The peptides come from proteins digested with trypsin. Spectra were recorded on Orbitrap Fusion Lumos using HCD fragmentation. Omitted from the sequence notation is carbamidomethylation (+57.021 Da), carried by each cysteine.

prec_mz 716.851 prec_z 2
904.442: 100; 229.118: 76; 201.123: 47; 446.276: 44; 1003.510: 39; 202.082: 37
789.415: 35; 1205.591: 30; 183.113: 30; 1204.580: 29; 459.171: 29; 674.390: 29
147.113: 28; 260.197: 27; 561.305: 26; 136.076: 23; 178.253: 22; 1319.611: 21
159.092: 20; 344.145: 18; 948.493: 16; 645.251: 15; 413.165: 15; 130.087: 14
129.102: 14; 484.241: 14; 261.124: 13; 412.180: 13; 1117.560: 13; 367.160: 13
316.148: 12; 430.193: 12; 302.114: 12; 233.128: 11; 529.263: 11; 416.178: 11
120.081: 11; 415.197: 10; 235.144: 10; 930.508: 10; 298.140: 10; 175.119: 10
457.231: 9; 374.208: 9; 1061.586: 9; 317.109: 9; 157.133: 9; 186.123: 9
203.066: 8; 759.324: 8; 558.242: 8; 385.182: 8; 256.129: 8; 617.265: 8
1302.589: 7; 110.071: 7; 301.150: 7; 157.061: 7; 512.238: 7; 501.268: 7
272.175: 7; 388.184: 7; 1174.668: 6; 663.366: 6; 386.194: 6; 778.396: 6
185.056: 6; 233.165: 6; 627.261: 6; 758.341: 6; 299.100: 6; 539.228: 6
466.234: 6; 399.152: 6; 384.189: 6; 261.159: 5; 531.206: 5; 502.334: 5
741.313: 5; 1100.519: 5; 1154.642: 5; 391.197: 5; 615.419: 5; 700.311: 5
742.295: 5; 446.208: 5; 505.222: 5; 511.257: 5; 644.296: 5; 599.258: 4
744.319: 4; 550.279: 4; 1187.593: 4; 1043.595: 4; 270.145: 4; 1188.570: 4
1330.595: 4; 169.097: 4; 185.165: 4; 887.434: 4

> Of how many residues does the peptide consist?
Length: 12 residues.

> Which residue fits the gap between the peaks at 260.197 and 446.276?
Observed 186.079, residue mass 186.079, matched to tryptophan (W).

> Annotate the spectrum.
147.113 y1, 260.197 y2, 446.276 y3, 561.305 y4, 674.390 y5, 789.415 y6, 904.442 y7, 1003.510 y8, 1117.560 y9, 1204.580 y10, 1319.611 y11, 229.118 b2, 316.148 b3, 430.193 b4, 529.263 b5, 129.102 y1-H2O, 130.087 y1-NH3, 1100.519 y9-NH3, 550.279 y9-H2O++, 1302.589 y11-NH3, 298.140 b3-H2O, 412.180 b4-H2O, 413.165 b4-NH3, 511.257 b5-H2O, 512.238 b5-NH3, 627.261 b6-NH3, 741.313 b7-H2O, 742.295 b7-NH3, 201.123 a2, 501.268 a5, 185.056 internal DS-H2O, 202.082 internal SN, 203.066 internal DS, 299.100 internal DSN-H2O, 301.150 internal SNV, 302.114 internal DW, 317.109 internal DSN, 344.145 internal DDL, 415.197 internal LDW, 416.178 internal DSNV, 459.171 internal DDLD, 159.092 imm W, 1205.591 y10 M+1

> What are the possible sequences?
#1 LDSNVDDLDWLK (secure)

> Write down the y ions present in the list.
y1, y2, y3, y4, y5, y6, y7, y8, y9, y10 and y11.

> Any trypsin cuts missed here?
No site was missed.